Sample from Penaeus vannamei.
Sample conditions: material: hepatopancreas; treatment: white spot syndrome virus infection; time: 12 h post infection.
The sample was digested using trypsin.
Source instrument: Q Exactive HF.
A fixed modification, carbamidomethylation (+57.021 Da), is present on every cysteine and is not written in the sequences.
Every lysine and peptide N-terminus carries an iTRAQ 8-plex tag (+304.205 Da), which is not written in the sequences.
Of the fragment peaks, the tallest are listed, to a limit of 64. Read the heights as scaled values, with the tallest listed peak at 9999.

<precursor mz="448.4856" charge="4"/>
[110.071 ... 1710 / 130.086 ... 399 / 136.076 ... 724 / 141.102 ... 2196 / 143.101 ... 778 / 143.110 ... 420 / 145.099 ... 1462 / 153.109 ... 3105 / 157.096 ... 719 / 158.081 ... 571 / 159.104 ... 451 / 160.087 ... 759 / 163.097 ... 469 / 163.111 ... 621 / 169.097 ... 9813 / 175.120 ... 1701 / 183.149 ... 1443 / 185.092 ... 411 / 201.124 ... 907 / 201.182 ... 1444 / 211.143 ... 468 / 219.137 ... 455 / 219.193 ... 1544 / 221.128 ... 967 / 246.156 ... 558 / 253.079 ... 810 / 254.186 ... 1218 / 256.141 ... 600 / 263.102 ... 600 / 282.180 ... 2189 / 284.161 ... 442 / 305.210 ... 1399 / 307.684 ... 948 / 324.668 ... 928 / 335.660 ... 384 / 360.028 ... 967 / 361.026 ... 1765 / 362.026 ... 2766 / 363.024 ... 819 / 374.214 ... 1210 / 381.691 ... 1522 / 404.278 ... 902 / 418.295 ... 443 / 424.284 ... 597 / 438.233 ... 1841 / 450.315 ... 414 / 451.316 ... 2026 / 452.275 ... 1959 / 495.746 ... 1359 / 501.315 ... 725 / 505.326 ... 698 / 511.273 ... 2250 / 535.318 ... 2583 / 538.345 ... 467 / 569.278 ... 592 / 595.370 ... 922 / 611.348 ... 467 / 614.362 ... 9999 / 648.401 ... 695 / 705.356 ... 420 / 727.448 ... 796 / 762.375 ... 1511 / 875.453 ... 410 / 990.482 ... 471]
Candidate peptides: {"FTTFDLGGHHQAR": "very high, 99%"}
Chemical formula: C73[13C]7H119N24[15N]O22
Monoisotopic mass: 1789.9167 Da
Explained intensity: 28%
Bonds covered: 11 of 12
Source protein: small monomeric GTPase (C7M84_005747, A0A3R7QRM9)
Location: 80-92
Precursor neutral mass: 1789.913 Da
Residues the ladder does not order: none
Peak labels: 175.120 is y1+, 246.156 is y2+, 374.214 is y3+, 511.273 is y4+, 256.141 is y4++, 324.668 is y5++, 705.356 is y6+, 762.375 is y7+, 381.691 is y7++, 875.453 is y8+, 438.233 is y8++, 990.482 is y9+, 495.746 is y9++, 569.278 is y10++, 452.275 is b1+, 535.318 is b2-H2O+, 424.284 is a1+, 110.071 is imm H, 305.210 is tag ion